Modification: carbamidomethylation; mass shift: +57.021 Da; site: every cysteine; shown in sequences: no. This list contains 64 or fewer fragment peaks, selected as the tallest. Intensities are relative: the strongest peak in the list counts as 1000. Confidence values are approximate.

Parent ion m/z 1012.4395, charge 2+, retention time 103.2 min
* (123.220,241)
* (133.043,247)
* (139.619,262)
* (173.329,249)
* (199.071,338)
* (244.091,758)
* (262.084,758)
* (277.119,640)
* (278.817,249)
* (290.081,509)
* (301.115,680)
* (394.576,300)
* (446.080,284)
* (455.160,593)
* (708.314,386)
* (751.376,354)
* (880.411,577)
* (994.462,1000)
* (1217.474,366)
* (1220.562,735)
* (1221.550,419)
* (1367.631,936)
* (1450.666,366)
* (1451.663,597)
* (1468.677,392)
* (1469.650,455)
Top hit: NEGIDLTHNPEFTTCEF (secure, 99%)
Elemental formula: C87H126N22O32S | Theoretical neutral mass: 2022.8629 Da | Precursor error: +0.8 ppm | Share of listed intensity explained: 69% | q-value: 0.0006 | Source protein: Lysine--tRNA ligase (KARS1, Q15046) | Species: Homo sapiens | Observed mass: 2022.864 Da | Cleavage: one end was not made by the enzyme | Order taken from the database: N1-E2, I4-H8, P10-E11, C15-F17
Assigned peaks: 133.043 imm C(cam) | 244.091 b2 | 262.084 int. TC | 277.119 y2-H2O | 290.081 int. CE | 301.115 b3 | 455.160 y3 | 880.411 b8 | 994.462 b9 | 1220.562 b11 | 1367.631 b12 | 1450.666 b13-H2O | 1451.663 b13-NH3 | 1468.677 b13

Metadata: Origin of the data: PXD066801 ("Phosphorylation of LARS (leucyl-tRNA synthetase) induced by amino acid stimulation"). The sample analysed here came from Homo sapiens. Recorded for this sample: strain: HEK293T; material: cells; genotype: overexpression of FLAG-tagged LARS; extract: anti-FLAG affinity purification, in-gel digest of LARS band. Digestion enzyme: trypsin. Run on Orbitrap Eclipse.